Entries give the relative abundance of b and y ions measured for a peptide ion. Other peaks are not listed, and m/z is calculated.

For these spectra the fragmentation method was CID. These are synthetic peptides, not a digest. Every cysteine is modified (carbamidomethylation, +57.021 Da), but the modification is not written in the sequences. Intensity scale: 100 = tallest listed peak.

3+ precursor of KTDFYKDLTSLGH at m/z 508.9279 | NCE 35
'156.077','7' y1;
'213.098','11' y2;
'230.150','2' b2;
'314.177','1' y6(2+);
'326.182','5' y3;
'328.158','3' b5(2+);
'345.177','6' b3;
'371.690','2' y7(2+);
'392.205','2' b6(2+);
'413.214','17' y4;
'435.738','22' y8(2+);
'449.719','19' b7(2+);
'492.245','15' b4;
'514.262','12' y5;
'517.269','3' y9(2+);
'556.785','5' b9(2+);
'590.803','27' y10(2+);
'600.301','2' b10(2+);
'627.346','17' y6;
'648.317','34' y11(2+);
'655.309','22' b5;
'656.843','11' b11(2+);
'685.354','12' b12(2+);
'698.841','100' y12(2+);
'742.373','27' y7;
'783.404','7' b6;
'870.468','7' y8;
'898.430','2' b7;
'1033.531','1' y9

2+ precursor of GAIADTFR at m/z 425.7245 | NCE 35
'129.066','2' b2;
'175.119','3' y1;
'242.150','37' b3;
'313.187','35' b4;
'322.187','5' y2;
'361.695','90' y6(2+);
'397.214','2' y7(2+);
'529.262','4' b6;
'538.262','58' y4;
'609.299','100' y5;
'676.330','2' b7;
'722.383','16' y6

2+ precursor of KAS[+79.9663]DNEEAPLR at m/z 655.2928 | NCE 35
'200.139','13' b2;
'288.203','2' y2;
'293.171','1' y5(2+);
'298.607','2' b5(2+);
'367.138','8' b3;
'385.256','70' y3;
'414.714','3' y7(2+);
'427.650','2' b7(2+);
'456.293','100' y4;
'463.169','3' b8(2+);
'482.165','28' b4;
'511.695','7' b9(2+);
'555.727','3' y9(2+);
'568.237','4' b10(2+);
'585.336','44' y5;
'591.245','12' y10(2+);
'596.208','7' b5;
'714.378','16' y6;
'725.250','13' b6;
'828.421','86' y7;
'854.293','36' b7;
'925.330','32' b8;
'943.448','50' y8;
'1110.446','21' y9;
'1135.467','6' b10;
'1181.483','8' y10

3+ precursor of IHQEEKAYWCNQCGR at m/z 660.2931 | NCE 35
'251.150','21' b2;
'379.209','5' b3;
'392.171','4' y3;
'397.655','1' y6(2+);
'490.695','3' y7(2+);
'500.248','3' b8(2+);
'508.251','2' b4;
'520.230','4' y4;
'572.227','3' y8(2+);
'593.288','4' b9(2+);
'607.745','1' y9(2+);
'634.273','11' y5;
'637.294','4' b5;
'671.793','3' y10(2+);
'673.303','2' b10(2+);
'730.325','2' b11(2+);
'736.314','10' y11(2+);
'765.389','2' b6;
'794.303','15' y6;
'800.835','22' y12(2+);
'836.426','1' b7;
'864.865','100' y13(2+);
'874.369','1' b13(2+);
'933.394','3' y14(2+);
'980.383','9' y7;
'999.489','2' b8;
'1143.446','4' y8;
'1214.483','3' y9

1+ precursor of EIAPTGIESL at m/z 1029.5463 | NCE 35
'569.293','8' b6;
'682.377','20' b7;
'716.383','100' y7;
'787.420','47' y8;
'811.420','22' b8;
'898.452','19' b9